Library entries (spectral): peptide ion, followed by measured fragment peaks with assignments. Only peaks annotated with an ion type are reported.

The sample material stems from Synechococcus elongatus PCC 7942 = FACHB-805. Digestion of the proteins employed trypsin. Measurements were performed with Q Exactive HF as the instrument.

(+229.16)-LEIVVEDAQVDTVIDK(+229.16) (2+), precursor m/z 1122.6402
230.170	100	whole tag
243.134	3	internal EI
299.172	3	internal AQV
315.130	3	internal DAQ
315.260	15	a1
343.254	23	b1
376.276	77	y1
444.302	12	a2
472.297	72	b2
491.303	20	y2
557.386	11	a3
585.381	48	b3
604.387	18	y3
656.455	5	a4
684.450	49	b4
703.455	6	y4
783.518	21	b5
804.503	17	y5
912.561	11	b6
919.531	9	y6
1018.599	6	y7
1027.588	21	b7
1098.626	7	b8
1217.694	7	y9
1226.684	8	b9
1332.724	4	y10
1440.778	4	b11
1441.785	4	b11 iso1
1461.765	4	y11
1462.768	4	y11 iso1
1560.832	5	y12
Reliability: 99%